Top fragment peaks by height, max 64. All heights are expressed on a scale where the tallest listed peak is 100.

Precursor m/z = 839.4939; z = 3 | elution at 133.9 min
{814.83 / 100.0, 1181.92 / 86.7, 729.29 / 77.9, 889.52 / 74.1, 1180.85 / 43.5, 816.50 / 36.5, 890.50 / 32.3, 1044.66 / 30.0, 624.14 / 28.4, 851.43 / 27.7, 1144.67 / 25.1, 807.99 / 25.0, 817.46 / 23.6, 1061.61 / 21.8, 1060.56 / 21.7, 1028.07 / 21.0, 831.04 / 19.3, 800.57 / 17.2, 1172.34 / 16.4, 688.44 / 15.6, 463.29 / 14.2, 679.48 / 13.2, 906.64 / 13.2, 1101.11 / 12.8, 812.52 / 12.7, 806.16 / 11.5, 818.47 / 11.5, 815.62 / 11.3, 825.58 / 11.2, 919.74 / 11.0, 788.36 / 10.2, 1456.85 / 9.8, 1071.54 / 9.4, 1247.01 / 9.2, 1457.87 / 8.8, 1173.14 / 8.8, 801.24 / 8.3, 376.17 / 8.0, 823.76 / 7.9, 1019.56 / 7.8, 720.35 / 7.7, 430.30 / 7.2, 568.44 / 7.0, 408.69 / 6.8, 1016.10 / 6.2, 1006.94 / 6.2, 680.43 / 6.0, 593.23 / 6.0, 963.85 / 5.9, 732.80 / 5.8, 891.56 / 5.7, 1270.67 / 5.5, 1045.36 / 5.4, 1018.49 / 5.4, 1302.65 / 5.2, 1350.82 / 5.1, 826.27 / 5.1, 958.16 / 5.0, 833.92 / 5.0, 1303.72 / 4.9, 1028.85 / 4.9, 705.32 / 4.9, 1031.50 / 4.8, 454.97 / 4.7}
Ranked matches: {"(tmt)-SIGSNQPFPIK(tmt)PLSESK(tmt)": "99%"}
PTMs: a TMT 6/10/11-plex tag on the N-terminus, a TMT 6/10/11-plex tag on K11 and a TMT 6/10/11-plex tag on K17; Molecular formula: C106[13C]12H193N24[15N]3O32; Calculated mass: 2515.4619 Da; Error: -0.8 ppm; Cleavages seen: 10 of 16; Source protein: Palmitoyltransferase ZDHHC20 (Zdhhc20, Q5Y5T1); Order not shown by the fragments: G3-N5, P7-F8, P9-I10, P12-L13, S14-E15
Peak assignments:
y1 376.17
y2 463.29
y4 679.48
y6 889.52
y7^2 624.14
y9 1456.85
y9^2 729.29
y11^2 851.43
y16^2 1101.11
b2 430.30
b5 688.44
b6 816.50
b8 1060.56
b10 1270.67
b11^2 814.83
b13^2 919.74
b15^2 1028.07
b16^2 1071.54
b6 iso1 817.46
y6 iso1 890.50
y9 iso1 1457.87

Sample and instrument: The biological material was derived from Mus musculus. Sample details: strain: NIH3T3; material: cell lysate; extract: biotinylated 20(S)-hydroxycholesterol probe pulldown; method: TMT6plex labelling, real-time search. Proteolysis: trypsin. Ion dissociation was performed by CID. MS2 resolution: low (0.5 m/z tolerance).